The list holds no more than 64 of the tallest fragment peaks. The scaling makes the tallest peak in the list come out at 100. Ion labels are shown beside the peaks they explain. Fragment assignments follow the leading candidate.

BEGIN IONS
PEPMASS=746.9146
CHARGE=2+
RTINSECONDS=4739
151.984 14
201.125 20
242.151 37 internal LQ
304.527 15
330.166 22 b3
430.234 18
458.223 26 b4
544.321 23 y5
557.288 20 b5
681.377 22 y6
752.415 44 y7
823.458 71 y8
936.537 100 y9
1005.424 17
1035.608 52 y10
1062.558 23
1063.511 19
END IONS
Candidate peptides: {"TDLQVLAAHGAQIR": "high"}
Mass error: -0.8 ppm | Matched intensity: 77% | Bonds covered: 7 of 13 | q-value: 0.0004 | Protein match: 5'-3' exonuclease PLD4 (Pld4, Q8BG07) | Protein positions: 186-199 | Taxon: Mus musculus | Observed mass: 1491.815 Da | Residues the ladder does not order: T1-L3, G10-R14

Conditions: The sample under study is from Mus musculus. The protease here was trypsin. Precursors were fragmented using HCD; instrument: Orbitrap Exploris 480.